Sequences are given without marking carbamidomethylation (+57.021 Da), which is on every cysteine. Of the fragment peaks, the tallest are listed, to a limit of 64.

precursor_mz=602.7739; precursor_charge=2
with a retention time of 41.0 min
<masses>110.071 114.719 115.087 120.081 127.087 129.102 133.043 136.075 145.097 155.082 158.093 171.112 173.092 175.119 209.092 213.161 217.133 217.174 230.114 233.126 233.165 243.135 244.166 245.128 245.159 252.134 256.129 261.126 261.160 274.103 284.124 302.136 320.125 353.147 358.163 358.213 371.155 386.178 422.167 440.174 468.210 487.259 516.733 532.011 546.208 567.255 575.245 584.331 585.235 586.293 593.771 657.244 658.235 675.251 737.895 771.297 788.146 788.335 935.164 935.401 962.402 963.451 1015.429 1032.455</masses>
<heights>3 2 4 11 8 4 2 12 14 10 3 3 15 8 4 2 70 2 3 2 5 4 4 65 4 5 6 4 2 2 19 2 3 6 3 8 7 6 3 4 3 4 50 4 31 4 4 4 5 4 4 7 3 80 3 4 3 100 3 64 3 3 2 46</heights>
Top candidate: ATPFIECN[Ammonia-loss]GGR
Reliability: fair
Runners-up: none in contention
Peak annotations: 120.081 -> immonium F, 133.043 -> immonium C(cam), 145.097 -> a2, 155.082 -> b2-H2O, 158.093 -> y1-NH3, 173.092 -> b2, 175.119 -> y1, 217.133 -> internal-PF-CO, 233.165 -> internal-FI-CO, 243.135 -> internal-IE, 245.128 -> internal-PF, 252.134 -> b3-H2O, 261.160 -> internal-FI, 358.213 -> internal-PFI, 386.178 -> y4, 468.210 -> y8²⁺, 516.733 -> y9²⁺, 546.208 -> y5, 567.255 -> y10²⁺, 593.771 -> prec-H2O²⁺, 657.244 -> y6-H2O, 675.251 -> y6, 788.335 -> y7, 935.401 -> y8, 1015.429 -> y9-NH3, 1032.455 -> y9

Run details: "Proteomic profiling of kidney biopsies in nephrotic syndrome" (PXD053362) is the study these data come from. Sampled organism(s): Homo sapiens. Kidney biopsies from children and adults with idiopathic nephrotic syndrome, classified as minimal change disease or focal segmental glomerulosclerosis across three age groups, were laser-microdissected into glomeruli and tubulointerstitium and analysed by label-free proteomics. The aim was to find proteomic patterns related to histological pattern and age. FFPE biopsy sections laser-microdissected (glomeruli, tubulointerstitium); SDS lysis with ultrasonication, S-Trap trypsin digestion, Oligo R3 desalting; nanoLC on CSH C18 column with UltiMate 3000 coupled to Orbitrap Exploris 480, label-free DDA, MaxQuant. Sample details: material: laser-microdissected kidney biopsy tissue (FFPE); clinical group: idiopathic nephrotic syndrome. Enzyme: trypsin. MS/MS on Orbitrap Exploris 480, fragmentation by HCD.